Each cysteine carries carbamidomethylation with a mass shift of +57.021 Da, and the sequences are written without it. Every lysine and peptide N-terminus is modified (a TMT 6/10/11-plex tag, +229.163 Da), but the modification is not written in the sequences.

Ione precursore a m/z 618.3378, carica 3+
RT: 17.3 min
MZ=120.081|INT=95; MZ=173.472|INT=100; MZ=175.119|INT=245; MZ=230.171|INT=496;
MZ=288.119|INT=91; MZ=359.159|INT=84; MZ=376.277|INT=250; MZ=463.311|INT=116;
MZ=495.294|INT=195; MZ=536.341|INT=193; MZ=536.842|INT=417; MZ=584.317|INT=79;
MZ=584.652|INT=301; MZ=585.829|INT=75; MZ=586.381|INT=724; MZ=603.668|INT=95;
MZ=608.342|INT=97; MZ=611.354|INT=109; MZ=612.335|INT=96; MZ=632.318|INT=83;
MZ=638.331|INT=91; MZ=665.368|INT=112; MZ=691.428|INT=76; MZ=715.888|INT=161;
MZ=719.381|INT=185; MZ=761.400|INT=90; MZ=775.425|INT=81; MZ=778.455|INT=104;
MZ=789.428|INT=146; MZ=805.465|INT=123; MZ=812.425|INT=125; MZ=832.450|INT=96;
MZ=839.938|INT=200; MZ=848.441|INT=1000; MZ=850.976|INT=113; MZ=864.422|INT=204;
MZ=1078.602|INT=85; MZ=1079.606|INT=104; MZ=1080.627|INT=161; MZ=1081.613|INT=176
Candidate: WSEKPENTFTR - near certain, 99%
Modified residues: only the fixed ones; Theoretical neutral mass: 1851.9885 Da; Precursor mass error: +1.7 ppm; Protein: DNA-directed RNA polymerase subunit beta N-terminal section (rpoB1, Q8HTL6); Location: 258-268; Stretches of unproven order: S2-E3, P5-E6
Annotation:
120.081 immonium F
175.119 y1+
230.171 whole tag
495.294 b4++
608.342 b6++
611.354 y8++
612.335 parent-H2O+++
632.318 b3+
638.331 y5+
665.368 b7++
715.888 b8++
719.381 y10++
789.428 b9++
839.938 b10++
864.422 y7+

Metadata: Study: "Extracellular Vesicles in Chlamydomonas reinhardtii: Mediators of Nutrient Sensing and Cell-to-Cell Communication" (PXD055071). The origin of the sample is Chlamydomonas reinhardtii. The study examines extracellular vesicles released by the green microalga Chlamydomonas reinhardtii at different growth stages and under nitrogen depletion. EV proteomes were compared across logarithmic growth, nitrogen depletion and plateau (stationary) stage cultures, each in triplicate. The sample: material: extracellular vesicles from culture medium. Proteolysis: trypsin. Fragmentation: HCD; instrument: Orbitrap Fusion.